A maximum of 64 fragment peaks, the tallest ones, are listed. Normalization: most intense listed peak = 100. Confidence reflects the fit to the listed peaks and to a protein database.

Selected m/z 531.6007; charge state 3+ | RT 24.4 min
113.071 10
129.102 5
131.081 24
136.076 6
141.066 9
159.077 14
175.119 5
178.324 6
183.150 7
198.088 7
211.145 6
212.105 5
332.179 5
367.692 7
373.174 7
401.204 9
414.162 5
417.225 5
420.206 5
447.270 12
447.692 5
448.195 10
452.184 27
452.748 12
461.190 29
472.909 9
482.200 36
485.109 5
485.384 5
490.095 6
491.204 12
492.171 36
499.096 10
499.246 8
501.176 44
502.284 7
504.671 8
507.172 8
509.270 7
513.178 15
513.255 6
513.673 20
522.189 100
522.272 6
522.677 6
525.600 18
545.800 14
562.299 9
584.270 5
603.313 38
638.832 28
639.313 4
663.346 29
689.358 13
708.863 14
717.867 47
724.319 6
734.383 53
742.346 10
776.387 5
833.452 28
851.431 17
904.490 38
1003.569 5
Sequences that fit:
1) GTGTADSVAVATDSGRK: confident
Modifications: none; Molecular formula: C63H109N21O27; Calculated monoisotopic mass: 1591.7802 Da; Mass error: +0.1 ppm; Intensity explained: 46%; Bond coverage: 12 of 16; Measured neutral mass: 1591.780 Da; Stretches of unproven order: G1-T2, S14-K17
Interpreted peaks: 129.102 y1-18, 131.081 a2, 141.066 b2-18, 159.077 b2, 198.088 b3-18, 332.179 y6^2, 367.692 y7^2, 373.174 int ADSV, 447.270 y4, 452.748 y9^2, 502.284 y10^2, 525.600 precursor-18^3, 545.800 y11^2, 562.299 y5, 603.313 y12^2, 638.832 y13^2, 663.346 y6, 689.358 y14^2, 708.863 y15-18^2, 717.867 y15^2, 734.383 y7, 742.346 b9-18, 833.452 y8, 904.490 y9, 1003.569 y10

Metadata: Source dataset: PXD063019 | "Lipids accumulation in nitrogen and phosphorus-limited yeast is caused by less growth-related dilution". The study covers Yarrowia lipolytica and Rhodotorula toruloides. Sample conditions: strain: IFO0880; material: cells; method: label-free data-dependent acquisition, Orbitrap Fusion Lumos. Protein digestion was performed with trypsin. Frag. method: HCD.